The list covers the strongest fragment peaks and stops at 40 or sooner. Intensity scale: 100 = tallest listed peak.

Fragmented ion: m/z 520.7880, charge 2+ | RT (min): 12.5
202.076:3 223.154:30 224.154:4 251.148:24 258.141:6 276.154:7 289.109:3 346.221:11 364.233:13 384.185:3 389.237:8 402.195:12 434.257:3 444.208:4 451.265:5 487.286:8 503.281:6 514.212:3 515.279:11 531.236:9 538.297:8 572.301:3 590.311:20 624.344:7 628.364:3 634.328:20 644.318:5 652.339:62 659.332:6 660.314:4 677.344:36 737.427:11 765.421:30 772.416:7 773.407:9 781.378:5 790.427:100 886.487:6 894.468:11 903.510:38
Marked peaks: y(2) (276.154); y(3) (389.237); y(4) (503.281); y(5) (590.311); y(6) (677.344); y(7) (790.427); y(8) (903.510); b(2) (251.148); b(3) (364.233); b(4) (451.265); b(5) (538.297); b(6) (652.339); b(7) (765.421); b(8) (894.468); y(2)-18 (258.141); y(5)-18 (572.301); y(6)-18 (659.332); y(6)-17 (660.314); y(7)-18 (772.416); y(7)-17 (773.407); y(8)-17 (886.487); b(3)-18 (346.221); b(6)-18 (634.328); a(2) (223.154); a(6) (624.344); a(7) (737.427); int. ISSN (402.195); int. SNLE (444.208)
Candidate: HIISSNLEK
Match confidence: high, 99%
Other candidates: none found
Modifications: none
Precursor mass error: -4.6 ppm
Matched intensity: 89%
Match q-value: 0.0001
Taxon: Homo sapiens
Measured neutral mass: 1039.561 Da
Peptide ends: one end was not made by the enzyme
Stretches of unproven order: none

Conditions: Sample species: Homo sapiens. Experimental condition: material: esophagogastric junction tissue. Enzyme used for proteolysis: trypsin. Acquisition was done on autoflex.